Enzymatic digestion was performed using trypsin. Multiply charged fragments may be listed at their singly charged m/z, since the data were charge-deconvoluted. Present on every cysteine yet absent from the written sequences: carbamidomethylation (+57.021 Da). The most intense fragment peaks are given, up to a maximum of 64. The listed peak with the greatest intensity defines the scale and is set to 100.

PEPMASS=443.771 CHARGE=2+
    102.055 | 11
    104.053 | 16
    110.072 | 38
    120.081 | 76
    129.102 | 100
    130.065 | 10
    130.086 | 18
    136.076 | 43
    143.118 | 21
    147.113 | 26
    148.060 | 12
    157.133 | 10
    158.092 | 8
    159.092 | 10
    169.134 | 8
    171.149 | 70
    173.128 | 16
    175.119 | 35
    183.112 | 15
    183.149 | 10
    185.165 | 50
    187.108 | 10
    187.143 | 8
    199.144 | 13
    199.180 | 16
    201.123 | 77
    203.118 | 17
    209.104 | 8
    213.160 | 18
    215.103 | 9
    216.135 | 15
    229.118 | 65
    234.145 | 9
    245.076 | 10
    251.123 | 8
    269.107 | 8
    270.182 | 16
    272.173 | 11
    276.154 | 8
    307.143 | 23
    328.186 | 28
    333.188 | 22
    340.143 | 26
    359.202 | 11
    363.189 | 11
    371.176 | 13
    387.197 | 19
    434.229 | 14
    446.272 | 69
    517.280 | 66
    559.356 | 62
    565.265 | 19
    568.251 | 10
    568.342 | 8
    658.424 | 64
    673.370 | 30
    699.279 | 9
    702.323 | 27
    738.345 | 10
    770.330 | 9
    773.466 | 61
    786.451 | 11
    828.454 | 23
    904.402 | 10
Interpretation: IDVILASR (98%)
Mods: none | Elemental formula: C39H71N11O12 | Cleavages seen: 5 of 7 | Neutral mass: 885.527 Da
Fragment annotation: y(1) at 175.119; y(3) at 333.188; y(4) at 446.272; y(5) at 559.356; y(6) at 658.424; b(2) at 229.118; b(3) at 328.186; y(1)-NH3 at 158.092; a(2) at 201.123